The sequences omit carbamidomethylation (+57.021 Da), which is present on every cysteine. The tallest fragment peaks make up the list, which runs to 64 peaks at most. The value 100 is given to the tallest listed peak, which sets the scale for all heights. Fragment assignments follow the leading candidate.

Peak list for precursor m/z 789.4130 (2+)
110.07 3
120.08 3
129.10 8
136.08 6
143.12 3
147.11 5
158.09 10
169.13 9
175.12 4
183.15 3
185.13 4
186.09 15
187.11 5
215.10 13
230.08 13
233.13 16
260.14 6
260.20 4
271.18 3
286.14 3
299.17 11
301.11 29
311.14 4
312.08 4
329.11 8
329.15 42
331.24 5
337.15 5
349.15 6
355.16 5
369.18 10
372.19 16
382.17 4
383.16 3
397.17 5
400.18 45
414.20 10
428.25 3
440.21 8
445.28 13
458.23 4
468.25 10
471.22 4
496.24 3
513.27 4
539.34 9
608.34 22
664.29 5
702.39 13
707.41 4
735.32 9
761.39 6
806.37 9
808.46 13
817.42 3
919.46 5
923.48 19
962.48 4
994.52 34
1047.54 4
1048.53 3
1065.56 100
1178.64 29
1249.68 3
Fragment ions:
* 129.10 = y1-H2O
* 136.08 = imm(Y)
* 147.11 = y1
* 158.09 = int. NA-CO
* 185.13 = int. AI
* 186.09 = int. NA
* 187.11 = a2
* 215.10 = b2
* 230.08 = int. DN
* 260.20 = y2
* 299.17 = int. NAI
* 301.11 = int. DNA
* 311.14 = b3-H2O
* 329.15 = b3
* 331.24 = y3
* 349.15 = int. YNA
* 372.19 = a4
* 382.17 = b4-H2O
* 383.16 = b4-NH3
* 400.18 = b4
* 414.20 = int. DNAI
* 428.25 = y4-NH3
* 445.28 = y4
* 496.24 = b5-NH3
* 513.27 = b5
* 608.34 = y5
* 707.41 = y6
* 808.46 = y7
* 923.48 = y8
* 994.52 = y9
* 1047.54 = y10-H2O
* 1048.53 = y10-NH3
* 1065.56 = y10
* 1178.64 = y11
* 1249.68 = y12
Shortlist:
* VDNAIAADTVYNAIK, 0.99
Modified residues: none
Chemical formula: C69H112N18O24
Theoretical neutral mass: 1576.8097 Da
Precursor mass error: +1.1 ppm
Bond coverage: 13 of 14
From protein: NADP-dependent oxidoreductase domain-containing protein (BJF96_g1088, A0A2J8CTC6)
Location: 25-39
Protein's organism: Verticillium dahliae
Residues whose order the peaks leave open: V1-D2

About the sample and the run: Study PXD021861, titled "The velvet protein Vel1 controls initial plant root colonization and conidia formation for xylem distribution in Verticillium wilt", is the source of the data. In terms of species, the sample is from Verticillium dahliae JR2. Protease: trypsin. Tandem mass spectra were obtained on Q Exactive HF. Peaks come from MaxQuant's processed lists, in which most multiply charged fragments are given as 1+.